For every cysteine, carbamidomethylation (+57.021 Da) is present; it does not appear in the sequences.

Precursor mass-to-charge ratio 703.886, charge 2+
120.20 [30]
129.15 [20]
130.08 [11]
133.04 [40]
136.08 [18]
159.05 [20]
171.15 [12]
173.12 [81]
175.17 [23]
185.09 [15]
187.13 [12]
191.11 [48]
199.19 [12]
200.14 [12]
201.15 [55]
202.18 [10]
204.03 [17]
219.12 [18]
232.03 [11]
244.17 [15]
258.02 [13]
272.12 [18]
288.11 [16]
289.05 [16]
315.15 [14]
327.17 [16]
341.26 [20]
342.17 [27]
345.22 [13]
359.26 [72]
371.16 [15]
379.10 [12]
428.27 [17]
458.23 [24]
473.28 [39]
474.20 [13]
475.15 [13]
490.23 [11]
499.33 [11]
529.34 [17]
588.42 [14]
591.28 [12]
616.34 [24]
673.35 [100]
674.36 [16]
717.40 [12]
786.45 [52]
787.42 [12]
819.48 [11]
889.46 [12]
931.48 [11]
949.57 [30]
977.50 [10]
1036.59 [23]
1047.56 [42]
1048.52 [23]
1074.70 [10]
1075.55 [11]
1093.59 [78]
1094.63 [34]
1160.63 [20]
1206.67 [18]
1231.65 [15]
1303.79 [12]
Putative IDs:
1. SLIGSYLGSAVPSR | 99%
Cleavages seen: 9 of 13; Source protein: Zinc-type alcohol dehydrogenase (E subunit) AdhE (adhE1, I7F4P5); Location: 301-314; Organism: Mycolicibacterium smegmatis; Neutral mass: 1405.757 Da; Order taken from the database: S1-L2, S5-Y6, A10-V11, P12-S13
Matched peaks: 175.17 (y1); 359.26 (y3); 529.34 (y5); 616.34 (y6); 673.35 (y7); 786.45 (y8); 1036.59 (y10); 1093.59 (y11); 1206.67 (y12); 201.15 (b2); 371.16 (b4); 244.17 (y2-H2O); 341.26 (y3-H2O); 342.17 (y3-NH3); 1075.55 (y11-H2O); 173.12 (a2); 458.23 (y4 or b5); 931.48 (b10-H2O or y9-H2O); 949.57 (y9 or b10); 136.08 (immonium Y); 674.36 (y7 13C); 787.42 (y8 13C); 1094.63 (y11 13C)

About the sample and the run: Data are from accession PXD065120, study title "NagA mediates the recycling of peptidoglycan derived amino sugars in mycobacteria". The sample under study is from Mycolicibacterium smegmatis. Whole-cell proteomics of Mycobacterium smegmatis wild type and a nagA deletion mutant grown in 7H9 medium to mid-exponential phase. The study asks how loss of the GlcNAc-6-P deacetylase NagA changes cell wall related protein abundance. Sample conditions: material: whole cells; medium: Middlebrook 7H9; time: mid-exponential phase (OD600 0.8); genotype: nagA deletion mutant. The proteins were cleaved with trypsin. Instrument used: Orbitrap Fusion. The fragment scans are low resolution (about ±0.5 m/z).